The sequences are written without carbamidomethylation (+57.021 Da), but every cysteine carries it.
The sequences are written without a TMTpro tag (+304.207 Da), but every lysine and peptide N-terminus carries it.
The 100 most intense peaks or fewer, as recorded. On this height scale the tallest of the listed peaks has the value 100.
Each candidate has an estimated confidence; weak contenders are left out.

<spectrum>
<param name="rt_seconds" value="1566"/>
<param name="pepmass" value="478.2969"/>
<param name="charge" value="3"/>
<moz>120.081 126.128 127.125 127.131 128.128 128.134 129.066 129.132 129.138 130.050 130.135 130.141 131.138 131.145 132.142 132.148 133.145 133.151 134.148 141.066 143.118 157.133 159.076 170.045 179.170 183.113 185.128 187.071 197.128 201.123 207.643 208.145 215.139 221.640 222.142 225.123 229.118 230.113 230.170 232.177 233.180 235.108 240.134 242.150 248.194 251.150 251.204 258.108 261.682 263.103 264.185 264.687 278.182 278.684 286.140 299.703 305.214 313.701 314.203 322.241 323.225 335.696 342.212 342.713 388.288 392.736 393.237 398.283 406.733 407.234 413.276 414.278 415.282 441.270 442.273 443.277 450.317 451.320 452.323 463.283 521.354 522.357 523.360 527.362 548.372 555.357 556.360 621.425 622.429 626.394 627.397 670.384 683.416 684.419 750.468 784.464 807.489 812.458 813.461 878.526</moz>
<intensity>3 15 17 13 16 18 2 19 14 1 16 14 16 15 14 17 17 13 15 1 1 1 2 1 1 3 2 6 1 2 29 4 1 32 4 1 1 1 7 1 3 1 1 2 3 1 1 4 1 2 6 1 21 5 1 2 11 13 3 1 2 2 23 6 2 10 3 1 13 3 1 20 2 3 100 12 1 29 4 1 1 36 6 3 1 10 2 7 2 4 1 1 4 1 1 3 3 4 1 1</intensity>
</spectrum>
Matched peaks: 442.273 is b1, 522.357 is y2, 221.640 is b1++, 451.320 is y1, 342.212 is b4++, 278.182 is b2++, 414.278 is a1, 129.132 is tag reporter, 128.134 is tag reporter, 127.125 is tag reporter, 133.145 is tag reporter, 132.148 is tag reporter, 130.135 is tag reporter, 128.128 is tag reporter, 131.138 is tag reporter, 126.128 is tag reporter, 131.145 is tag reporter, 134.148 is tag reporter, 132.142 is tag reporter, 129.138 is tag reporter, 130.141 is tag reporter, 127.131 is tag reporter, 313.701 is b3++, 406.733 is b5++, 133.151 is tag reporter, 443.277 is b1 M+1, 305.214 is whole tag, 555.357 is b2, 621.425 is y3, 187.071 is internal-GE, 342.713 is b4++ M+1, 523.360 is y2 M+1, 278.684 is b2++ M+1, 258.108 is internal-AGE, 812.458 is b5, 626.394 is b3, 222.142 is b1++ M+1, 683.416 is b4, 452.323 is y1 M+1, 407.234 is b5++ M+1, 314.203 is b3++ M+1, 807.489 is y5, 527.362 is a2, 784.464 is a5, 201.123 is internal-EV-CO, 129.066 is internal-AG, 242.150 is internal-LAG, 415.282 is a1 M+1, 185.128 is internal-LA, 159.076 is internal-GE-CO, 556.360 is b2 M+1, 622.429 is y3 M+1, 157.133 is internal-LA-CO, 229.118 is internal-EV, 286.140 is internal-GEV, 684.419 is b4 M+1, 750.468 is y4, 878.526 is y6, 813.461 is b5 M+1, 627.397 is b3 M+1, 261.682 is y2++
Proposed peptide: HLAGEVAK (high)
Cleavages seen: 7 of 7; Protein match: 26S proteasome non-ATPase regulatory subunit 2 (Psmd2, Q4FZT9); Location: 161-168; Species: Rattus norvegicus

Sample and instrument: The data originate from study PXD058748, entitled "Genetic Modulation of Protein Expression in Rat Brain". Species of origin: Rattus norvegicus. Experimental condition: material: whole brain. Digestion: trypsin. The spectra come from Orbitrap Fusion, and fragmentation was by HCD.